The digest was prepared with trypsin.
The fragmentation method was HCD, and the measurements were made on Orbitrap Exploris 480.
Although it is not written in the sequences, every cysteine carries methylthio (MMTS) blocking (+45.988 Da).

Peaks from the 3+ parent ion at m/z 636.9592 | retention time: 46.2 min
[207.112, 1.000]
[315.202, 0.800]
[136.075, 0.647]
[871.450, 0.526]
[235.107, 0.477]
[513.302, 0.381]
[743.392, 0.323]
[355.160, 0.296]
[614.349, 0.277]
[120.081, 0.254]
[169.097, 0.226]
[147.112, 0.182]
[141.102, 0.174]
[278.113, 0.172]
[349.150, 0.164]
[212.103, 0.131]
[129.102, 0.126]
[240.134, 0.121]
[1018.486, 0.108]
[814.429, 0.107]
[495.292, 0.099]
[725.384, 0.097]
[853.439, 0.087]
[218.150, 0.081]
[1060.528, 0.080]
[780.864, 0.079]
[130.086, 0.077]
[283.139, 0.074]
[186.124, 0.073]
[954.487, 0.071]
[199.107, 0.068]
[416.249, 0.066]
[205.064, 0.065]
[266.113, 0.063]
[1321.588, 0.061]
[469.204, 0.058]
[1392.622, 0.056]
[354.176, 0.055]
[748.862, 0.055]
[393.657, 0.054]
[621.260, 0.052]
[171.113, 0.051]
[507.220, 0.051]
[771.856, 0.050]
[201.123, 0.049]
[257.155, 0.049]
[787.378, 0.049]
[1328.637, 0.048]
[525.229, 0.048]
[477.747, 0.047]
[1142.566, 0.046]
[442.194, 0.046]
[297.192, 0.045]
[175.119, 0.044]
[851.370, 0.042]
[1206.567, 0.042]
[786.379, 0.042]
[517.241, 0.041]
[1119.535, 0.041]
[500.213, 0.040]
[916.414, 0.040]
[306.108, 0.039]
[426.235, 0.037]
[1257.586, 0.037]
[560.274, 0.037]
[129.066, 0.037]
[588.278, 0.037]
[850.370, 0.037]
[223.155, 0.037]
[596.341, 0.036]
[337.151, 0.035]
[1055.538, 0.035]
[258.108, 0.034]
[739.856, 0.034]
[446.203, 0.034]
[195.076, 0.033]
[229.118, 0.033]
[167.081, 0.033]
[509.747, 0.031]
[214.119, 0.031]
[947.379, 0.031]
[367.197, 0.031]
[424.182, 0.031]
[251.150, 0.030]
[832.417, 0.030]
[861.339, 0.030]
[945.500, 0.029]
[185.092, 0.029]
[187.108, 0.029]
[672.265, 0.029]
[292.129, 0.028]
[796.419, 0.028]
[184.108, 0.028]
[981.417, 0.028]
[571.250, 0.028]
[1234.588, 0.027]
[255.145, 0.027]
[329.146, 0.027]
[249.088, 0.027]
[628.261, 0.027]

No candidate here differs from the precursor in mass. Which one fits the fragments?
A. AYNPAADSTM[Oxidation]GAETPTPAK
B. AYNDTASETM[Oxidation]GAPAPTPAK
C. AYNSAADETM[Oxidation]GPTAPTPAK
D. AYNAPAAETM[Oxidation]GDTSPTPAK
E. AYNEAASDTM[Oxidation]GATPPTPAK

A, i.e. AYNPAADSTM[Oxidation]GAETPTPAK.

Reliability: near certain, 99%
Peak identities: y1 (147.112) | y2 (218.150) | y3 (315.202) | y4 (416.249) | y5 (513.302) | y5^2+ (257.155) | y6 (614.349) | y7 (743.392) | y8 (814.429) | y9 (871.450) | y10 (1018.486) | y10^2+ (509.747) | y11 (1119.535) | y11^2+ (560.274) | y12 (1206.567) | y13 (1321.588) | y14 (1392.622) | y16^2+ (780.864) | b2 (235.107) | b3 (349.150) | b4 (446.203) | b5 (517.241) | b6 (588.278) | y1-H2O (129.102) | y1-NH3 (130.086) | y2-NH3 (201.123) | y3-H2O (297.192) | y5-H2O (495.292) | y6-H2O (596.341) | y7-H2O (725.384) | y8-H2O (796.419) | y9-H2O (853.439) | y10-CH4SO (954.487) | y10-CH4SO^2+ (477.747) | y11-CH4SO (1055.538) | y12-CH4SO (1142.566) | y13-CH4SO (1257.586) | y14-CH4SO (1328.637) | y16-CH4SO^2+ (748.862) | y16-H2O^2+ (771.856) | b5-NH3 (500.213) | b6-NH3 (571.250) | a2 (207.112) | internal-GA (129.066) | internal-PA-CO (141.102) | internal-PA (169.097) | internal-TP-CO (171.113) | internal-NP-CO (184.108) | internal-TP (199.107) | internal-M[Oxidation]G (205.064) | internal-NP (212.103) | internal-PAA (240.134) | internal-TM[Oxidation] (249.088) | internal-AAD (258.108) | internal-YN (278.113) | internal-NPA (283.139) | internal-NPAA (354.176) | internal-PAAD (355.160) | internal-PTPA (367.197) | internal-PAADS (442.194) | imm(Y) (136.075)